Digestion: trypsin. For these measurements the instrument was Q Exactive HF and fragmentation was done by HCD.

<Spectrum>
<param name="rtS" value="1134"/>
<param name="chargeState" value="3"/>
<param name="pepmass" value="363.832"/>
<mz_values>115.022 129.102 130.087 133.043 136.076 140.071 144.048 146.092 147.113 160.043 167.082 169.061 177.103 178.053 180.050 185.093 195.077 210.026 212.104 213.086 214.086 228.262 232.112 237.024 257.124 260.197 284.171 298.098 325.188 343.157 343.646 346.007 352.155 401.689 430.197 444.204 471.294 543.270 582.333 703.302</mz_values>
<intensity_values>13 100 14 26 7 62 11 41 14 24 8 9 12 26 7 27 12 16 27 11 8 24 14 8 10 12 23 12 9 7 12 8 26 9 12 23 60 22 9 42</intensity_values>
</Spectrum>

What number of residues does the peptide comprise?
A total of 9 residues.

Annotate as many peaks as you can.
y(1) +K 147.11
y(2) +H 284.17
y(3) +C[+57.0215] 444.20
y(4) +V 543.27
y(5) +C[+57.0215] 703.30
y(5)++ 352.16
y(6)++ +V 401.69
y(7)++ +G 430.20
y(1)-H2O 129.10
y(1)-NH3 130.09
y(5)-NH3++ 343.65
b(2)-H2O 213.09
imm(C(cam)) 133.04

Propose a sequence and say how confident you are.
ETGVC[+57.0215]VC[+57.0215]HK 99%